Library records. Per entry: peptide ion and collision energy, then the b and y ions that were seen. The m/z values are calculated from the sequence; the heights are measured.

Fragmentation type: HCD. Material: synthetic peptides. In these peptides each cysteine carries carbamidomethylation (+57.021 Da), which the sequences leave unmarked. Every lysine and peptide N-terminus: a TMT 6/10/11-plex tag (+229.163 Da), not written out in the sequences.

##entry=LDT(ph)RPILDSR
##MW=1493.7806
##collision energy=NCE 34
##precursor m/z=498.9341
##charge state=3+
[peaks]
175.119 = 10 y1
262.151 = 100 y2
343.254 = 3 b1
350.703 = 3 y6++
377.178 = 2 y3
398.202 = 2 b4++
428.754 = 2 y7++
458.281 = 26 b2
490.262 = 7 y4
603.346 = 2 y5
617.326 = 3 b8++
700.399 = 14 y6
$$$$

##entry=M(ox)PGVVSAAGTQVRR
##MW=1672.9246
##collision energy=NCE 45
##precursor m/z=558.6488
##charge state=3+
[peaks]
166.114 = 2 y2++
175.119 = 100 y1
215.648 = 2 y3++
279.677 = 5 y4++
330.201 = 4 y5++
331.220 = 4 y2
358.712 = 9 y6++
377.206 = 57 b1
394.230 = 10 y7++
429.749 = 13 y8++
430.288 = 3 y3
473.265 = 14 y9++
474.258 = 2 b2
522.799 = 11 y10++
531.280 = 29 b3
558.347 = 6 y4
572.333 = 5 y11++
600.844 = 7 y12++
630.348 = 36 b4
649.370 = 59 y13++
659.395 = 4 y5
716.416 = 14 y6
729.417 = 7 b5
787.453 = 13 y7
816.449 = 7 b6
858.490 = 10 y8
887.486 = 4 b7
945.522 = 23 y9
1044.591 = 12 y10
1143.659 = 2 y11
1200.681 = 3 y12
1297.734 = 4 y13
$$$$

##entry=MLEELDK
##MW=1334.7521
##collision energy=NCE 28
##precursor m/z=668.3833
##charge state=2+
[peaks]
361.211 = 35 b1
376.276 = 100 y1
474.295 = 25 b2
491.303 = 15 y2
603.337 = 23 b3
604.387 = 21 y3
732.380 = 23 b4
733.429 = 21 y4
845.464 = 10 b5
862.472 = 19 y5
960.491 = 57 b6
975.556 = 25 y6
$$$$

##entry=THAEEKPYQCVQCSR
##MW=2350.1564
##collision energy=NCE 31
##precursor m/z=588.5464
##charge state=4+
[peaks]
175.119 = 3 y1
234.642 = 11 b2++
262.151 = 4 y2
270.161 = 8 b3++
275.624 = 2 y4++
325.158 = 2 y5++
331.218 = 2 b1
334.682 = 15 b4++
385.557 = 57 b6+++
399.203 = 14 b5++
405.173 = 3 y6++
417.908 = 16 b7+++
422.182 = 15 y3
468.277 = 15 b2
469.203 = 2 y7++
472.263 = 18 b8+++
514.949 = 28 b9+++
539.314 = 3 b3
550.240 = 48 y4
568.292 = 16 b10+++
577.832 = 100 b6++
599.261 = 16 y9++
601.315 = 3 b11+++
626.359 = 1 b7++
644.001 = 1 b12+++
649.309 = 26 y5
668.357 = 3 b4
707.890 = 19 b8++
771.919 = 19 b9++
777.890 = 7 y10++
797.399 = 4 b5
809.339 = 43 y6
842.411 = 9 y11++
851.935 = 8 b10++
901.469 = 3 b11++
906.932 = 8 y12++
937.398 = 15 y7
942.451 = 3 y13++
1100.461 = 5 y8
1197.514 = 12 y9
$$$$

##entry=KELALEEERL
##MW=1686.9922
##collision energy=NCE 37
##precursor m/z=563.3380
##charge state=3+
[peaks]
132.102 = 7 y1
288.203 = 27 y2
294.218 = 14 b1++
358.739 = 74 b2++
415.281 = 46 b3++
417.246 = 63 y3
450.800 = 63 b4++
507.342 = 51 b5++
546.288 = 15 y4
571.863 = 98 b6++
587.428 = 2 b1
636.384 = 100 b7++
675.331 = 16 y5
700.906 = 36 b8++
716.471 = 3 b2
788.415 = 12 y6
829.555 = 2 b3
859.452 = 19 y7
900.592 = 3 b4
972.536 = 10 y8
1101.579 = 6 y9
$$$$